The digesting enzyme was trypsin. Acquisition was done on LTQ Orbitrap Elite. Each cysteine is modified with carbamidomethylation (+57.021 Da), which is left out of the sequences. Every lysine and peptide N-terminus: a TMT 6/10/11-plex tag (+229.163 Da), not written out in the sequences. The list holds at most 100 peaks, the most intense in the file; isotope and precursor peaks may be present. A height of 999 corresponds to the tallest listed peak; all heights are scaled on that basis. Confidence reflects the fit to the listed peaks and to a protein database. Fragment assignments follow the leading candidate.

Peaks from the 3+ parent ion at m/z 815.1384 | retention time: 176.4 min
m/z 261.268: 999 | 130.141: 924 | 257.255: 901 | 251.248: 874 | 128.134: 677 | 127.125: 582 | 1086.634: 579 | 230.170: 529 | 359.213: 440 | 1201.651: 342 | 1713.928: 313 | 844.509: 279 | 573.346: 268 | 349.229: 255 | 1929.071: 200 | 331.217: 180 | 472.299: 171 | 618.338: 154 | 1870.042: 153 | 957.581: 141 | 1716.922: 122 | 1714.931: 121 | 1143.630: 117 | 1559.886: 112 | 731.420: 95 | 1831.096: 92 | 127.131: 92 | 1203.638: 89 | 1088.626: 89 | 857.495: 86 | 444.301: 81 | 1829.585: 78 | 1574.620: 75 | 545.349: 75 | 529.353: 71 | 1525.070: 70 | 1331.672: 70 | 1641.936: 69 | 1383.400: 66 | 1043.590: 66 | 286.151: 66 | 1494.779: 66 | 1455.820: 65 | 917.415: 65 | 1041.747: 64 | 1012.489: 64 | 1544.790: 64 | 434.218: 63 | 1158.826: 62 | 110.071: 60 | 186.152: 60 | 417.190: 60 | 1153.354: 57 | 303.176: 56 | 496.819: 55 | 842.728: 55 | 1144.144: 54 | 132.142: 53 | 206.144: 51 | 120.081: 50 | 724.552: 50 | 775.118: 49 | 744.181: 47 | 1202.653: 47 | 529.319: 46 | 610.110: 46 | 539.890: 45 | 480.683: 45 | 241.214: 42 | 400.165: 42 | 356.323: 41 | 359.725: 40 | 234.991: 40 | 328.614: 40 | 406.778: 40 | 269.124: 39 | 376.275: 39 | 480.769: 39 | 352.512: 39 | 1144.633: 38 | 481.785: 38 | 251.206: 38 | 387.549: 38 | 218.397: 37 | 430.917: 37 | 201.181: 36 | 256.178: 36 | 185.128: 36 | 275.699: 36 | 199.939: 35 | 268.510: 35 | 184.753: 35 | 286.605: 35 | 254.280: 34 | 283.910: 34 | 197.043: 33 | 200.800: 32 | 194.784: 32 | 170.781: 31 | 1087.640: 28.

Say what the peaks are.
reporter 130.14
reporter 128.13
reporter 127.13
y9 1086.63
intact tag 230.17
b1 359.21
y10 1201.65
y7 844.51
b3 573.35
a1 331.22
b2 472.30
y5 618.34
y8 957.58
y6 731.42
reporter 127.13
a2 444.30
a3 545.35
y2-NH3 286.15
y3 434.22
y3-NH3 417.19
y2 303.18
y10 isotope 1202.65
y9 isotope 1087.64

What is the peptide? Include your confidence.
EITPSQKDEILIAIMQR 99%

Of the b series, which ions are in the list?
b1, b2 and b3.